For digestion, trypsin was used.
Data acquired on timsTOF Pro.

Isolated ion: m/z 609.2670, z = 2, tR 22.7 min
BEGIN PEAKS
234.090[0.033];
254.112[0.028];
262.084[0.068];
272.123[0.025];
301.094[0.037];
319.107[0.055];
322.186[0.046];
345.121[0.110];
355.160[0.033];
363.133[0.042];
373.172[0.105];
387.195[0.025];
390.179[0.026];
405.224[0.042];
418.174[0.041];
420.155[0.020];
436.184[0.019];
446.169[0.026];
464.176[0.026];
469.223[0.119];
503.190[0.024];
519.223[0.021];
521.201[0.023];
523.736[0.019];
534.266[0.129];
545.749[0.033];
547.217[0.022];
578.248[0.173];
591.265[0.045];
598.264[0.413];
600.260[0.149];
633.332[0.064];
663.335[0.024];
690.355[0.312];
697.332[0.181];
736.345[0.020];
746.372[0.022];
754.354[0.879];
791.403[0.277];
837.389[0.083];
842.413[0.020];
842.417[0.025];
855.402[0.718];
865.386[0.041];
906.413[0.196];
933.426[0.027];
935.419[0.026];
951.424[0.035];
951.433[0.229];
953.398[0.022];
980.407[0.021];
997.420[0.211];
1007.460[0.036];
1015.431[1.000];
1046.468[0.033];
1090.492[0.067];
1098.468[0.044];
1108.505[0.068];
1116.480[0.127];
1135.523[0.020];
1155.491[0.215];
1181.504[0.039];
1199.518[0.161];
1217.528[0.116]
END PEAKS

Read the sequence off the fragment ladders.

Precursor m/z = 609.2670, charge = 2+, neutral mass = 1216.519 Da.

The y series goes from the C-terminus, and its starting value is water plus a proton (19.018):
y2 322.186: +303.168 = a gap that may be F + R (this step gives no order)
y3 469.223: +147.037 = M(+15.99)
y4 598.264: +129.041 = E
y5 697.332: +99.068 = V
y6 754.354: +57.022 = G
y7 855.402: +101.048 = T
y8 1015.431: +160.029 = C(+57.02)
y9 1116.480: +101.049 = T
Last y -> MH+ (whole peptide): 101.05 = T

b series, read from the N-terminus, starting from a proton (1.007):
b? 363.133: +362.126 = a gap (residues unknown)
b? 464.176: +101.043 = T
b? 521.201: +57.025 = G

So far the sequence reads TTC[Carbamidomethyl]TGVEM[Oxidation](303.168 Da), with masses in place of the unread parts.

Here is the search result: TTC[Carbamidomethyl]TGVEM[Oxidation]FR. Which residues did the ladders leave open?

Gap 303.168 -> FR (303.170)
Whole peptide: calculated 1216.522 Da, measured 1216.519.

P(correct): 99%
Assignments:
y8: 1015.43
y6: 754.35
y7: 855.40
y4: 598.26
y6-CH4SO: 690.36
y7-CH4SO: 791.40
y8-CH4SO: 951.43
y8-H2O: 997.42
y5: 697.33
parent-H2O++: 600.26
y4-CH4SO: 534.27
y9: 1116.48
y3: 469.22
parent: 1217.53
b3-H2O: 345.12
y7-H2O: 837.39
internal TC[Carbamidomethyl]: 262.08
y5-CH4SO: 633.33
internal C[Carbamidomethyl]TG: 319.11
y2: 322.19
y9-H2O: 1098.47
b3: 363.13
y3-CH4SO: 405.22
internal C[Carbamidomethyl]TGV: 418.17
internal C[Carbamidomethyl]TG-H2O: 301.09
internal TC[Carbamidomethyl]-CO: 234.09
b4-H2O: 446.17
b4: 464.18
b5-H2O: 503.19
b5: 521.20
internal TC[Carbamidomethyl]TG: 420.16
y6-H2O: 736.35
a4: 436.18